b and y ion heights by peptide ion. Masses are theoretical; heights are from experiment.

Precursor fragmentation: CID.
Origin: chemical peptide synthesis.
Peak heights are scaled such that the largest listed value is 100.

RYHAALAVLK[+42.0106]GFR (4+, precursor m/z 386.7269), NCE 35
175.119   2 "y1"
275.161   15 "y4²⁺"
300.156   2 "b5²⁺"
322.187   5 "y2"
331.703   28 "y5²⁺"
332.531   3 "b9³⁺"
356.698   7 "b6²⁺"
379.209   79 "y3"
381.237   2 "y6²⁺"
392.217   23 "b7²⁺"
408.240   7 "b11³⁺"
441.751   100 "b8²⁺"
457.231   2 "b3"
498.293   50 "b9²⁺"
549.314   21 "y4"
583.346   2 "b10²⁺"
599.305   1 "b5"
611.856   1 "b11²⁺"
662.398   4 "y5"
712.389   1 "b6"
783.426   3 "b7"
882.494   3 "b8"

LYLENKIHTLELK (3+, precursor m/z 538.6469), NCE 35
260.197   11 "y2"
277.155   22 "b2"
370.719   3 "y6²⁺"
390.239   5 "b3"
427.261   3 "y7²⁺"
491.308   1 "y8²⁺"
502.324   3 "y4"
506.285   1 "b8²⁺"
519.281   3 "b4"
548.330   8 "y9²⁺"
603.371   5 "y5"
613.351   29 "b10²⁺"
633.324   1 "b5"
669.393   100 "y11²⁺"
677.872   40 "b11²⁺"
734.414   5 "b12²⁺"
740.430   3 "y6"
750.925   14 "y12²⁺"
761.419   1 "b6"

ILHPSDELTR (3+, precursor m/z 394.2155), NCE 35
175.119   18 "y1"
195.129   14 "y3²⁺"
227.175   10 "b2"
259.650   4 "y4²⁺"
274.663   14 "b5²⁺"
276.167   100 "y2"
317.164   6 "y5²⁺"
332.177   41 "b6²⁺"
360.680   1 "y6²⁺"
364.234   53 "b3"
389.251   67 "y3"
409.206   90 "y7²⁺"
453.240   31 "b8²⁺"
461.287   3 "b4"
477.736   39 "y8²⁺"
503.764   4 "b9²⁺"
518.293   21 "y4"
534.278   97 "y9²⁺"
548.319   6 "b5"
633.320   13 "y5"
663.346   18 "b6"
720.352   3 "y6"
792.389   38 "b7"
817.405   21 "y7"

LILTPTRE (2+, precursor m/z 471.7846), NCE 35
227.175   42 "b2"
251.635   2 "y4²⁺"
340.259   17 "b3"
358.701   7 "y6²⁺"
398.258   3 "b7²⁺"
405.209   2 "y3"
415.243   2 "y7²⁺"
441.307   23 "b4"
502.262   48 "y4"
603.310   39 "y5"
716.394   100 "y6"
795.509   1 "b7"
829.478   1 "y7"

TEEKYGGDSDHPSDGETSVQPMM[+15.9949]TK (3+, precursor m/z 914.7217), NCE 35
312.148   1 "y5²⁺"
354.664   3 "b6²⁺"
360.140   10 "b3"
376.177   4 "y6²⁺"
383.174   3 "b7²⁺"
395.196   10 "y3"
469.228   1 "y8²⁺"
484.204   4 "b9²⁺"
488.235   10 "b4"
526.236   4 "y4"
541.717   6 "b10²⁺"
584.273   1 "y10²⁺"
610.247   18 "b11²⁺"
612.784   4 "y11²⁺"
623.289   97 "y5"
651.298   33 "b5"
658.773   7 "b12²⁺"
670.297   10 "y12²⁺"
702.289   7 "b13²⁺"
708.320   6 "b6"
713.813   3 "y13²⁺"
751.348   21 "y6"
759.803   79 "b14²⁺"
762.339   73 "y14²⁺"
765.341   6 "b7"
788.313   7 "b15²⁺"
830.869   22 "y15²⁺"
850.416   31 "y7"
852.835   27 "b16²⁺"
880.368   51 "b8"
888.382   9 "y16²⁺"
903.358   28 "b17²⁺"
931.898   30 "y17²⁺"
937.448   28 "y8"
946.874   9 "b18²⁺"
967.400   1 "b9"
989.412   10 "y18²⁺"
996.409   24 "b19²⁺"
1017.923   4 "y19²⁺"
1038.496   40 "y9"
1046.433   78 "y20²⁺"
1060.438   67 "b20²⁺"
1082.427   30 "b10"
1108.964   3 "b21²⁺"
1127.965   100 "y21²⁺"
1167.538   6 "y10"
1174.485   3 "b22²⁺"
1192.012   10 "y22²⁺"
1219.486   64 "b11"
1224.560   58 "y11"
1248.002   16 "b23²⁺"
1256.534   12 "y23²⁺"
1298.526   3 "b24²⁺"
1339.587   9 "y12"
1426.619   4 "y13"
1518.598   3 "b14"
1523.672   22 "y14"